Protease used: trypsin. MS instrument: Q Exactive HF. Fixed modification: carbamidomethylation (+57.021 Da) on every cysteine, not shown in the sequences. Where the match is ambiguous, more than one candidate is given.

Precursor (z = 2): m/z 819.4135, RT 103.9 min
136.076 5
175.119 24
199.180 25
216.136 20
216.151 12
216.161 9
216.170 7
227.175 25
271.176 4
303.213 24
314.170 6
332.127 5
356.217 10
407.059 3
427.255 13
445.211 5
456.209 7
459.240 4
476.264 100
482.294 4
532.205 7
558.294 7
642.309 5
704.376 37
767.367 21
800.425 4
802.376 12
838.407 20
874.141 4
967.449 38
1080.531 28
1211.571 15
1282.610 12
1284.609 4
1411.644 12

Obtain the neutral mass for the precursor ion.
M = (m/z − 1.00728) × 2 = 1636.812 Da.

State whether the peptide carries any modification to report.
None to report.

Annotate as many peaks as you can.
* 175.119 = y1+
* 303.213 = y2+
* 767.367 = y6+
* 838.407 = y7+
* 967.449 = y8+
* 1080.531 = y9+
* 1211.571 = y10+
* 1282.610 = y11+
* 1411.644 = y12+
* 227.175 = b2+
* 356.217 = b3+
* 427.255 = b4+
* 558.294 = b5+
* 800.425 = b7+
* 199.180 = a2+
* 314.170 = int. LEA
* 332.127 = int. EAM
* 445.211 = int. LEAM
* 136.076 = immonium Y

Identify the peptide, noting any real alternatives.
LLEAMIEAGYEDKR
Assignment confidence: 99%

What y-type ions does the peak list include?
y1, y2, y6, y7, y8, y9, y10, y11 and y12.

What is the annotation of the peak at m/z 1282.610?
The signal at m/z 1282.610 is annotated y11+: the last 11 residues (AMIEAGYEDKR), charge 1+.

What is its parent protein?
Aconitate hydratase B (acnB, B9L6J0, Nautilia profundicola), residues 622 to 635.